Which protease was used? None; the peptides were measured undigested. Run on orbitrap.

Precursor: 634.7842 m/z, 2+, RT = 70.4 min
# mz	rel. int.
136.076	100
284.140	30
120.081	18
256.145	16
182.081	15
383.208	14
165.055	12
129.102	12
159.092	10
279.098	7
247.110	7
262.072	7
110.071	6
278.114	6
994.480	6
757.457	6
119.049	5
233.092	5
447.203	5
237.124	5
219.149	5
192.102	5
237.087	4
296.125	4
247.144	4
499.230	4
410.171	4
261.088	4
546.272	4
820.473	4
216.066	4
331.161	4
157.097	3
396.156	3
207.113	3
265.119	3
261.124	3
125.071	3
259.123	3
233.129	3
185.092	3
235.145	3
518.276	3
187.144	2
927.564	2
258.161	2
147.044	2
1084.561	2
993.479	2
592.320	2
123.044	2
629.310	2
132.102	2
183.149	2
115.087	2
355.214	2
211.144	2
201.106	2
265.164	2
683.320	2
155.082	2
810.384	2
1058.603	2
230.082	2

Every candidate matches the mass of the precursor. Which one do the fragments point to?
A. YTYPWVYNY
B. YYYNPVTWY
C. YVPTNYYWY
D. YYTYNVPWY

Option A.

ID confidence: 99%
Peaks accounted for: 182.081: y1 +Y, 296.125: y2 +N, 265.119: b2 +YT, 810.384: b6, 278.114: y2-H2O, 279.098: y2-NH3, 247.110: b2-H2O, 410.171: b3-H2O, 237.124: a2, 383.208: int(PWV), 447.203: int(YPW), 546.272: int(YPWV), 136.076: immonium Y, 159.092: immonium W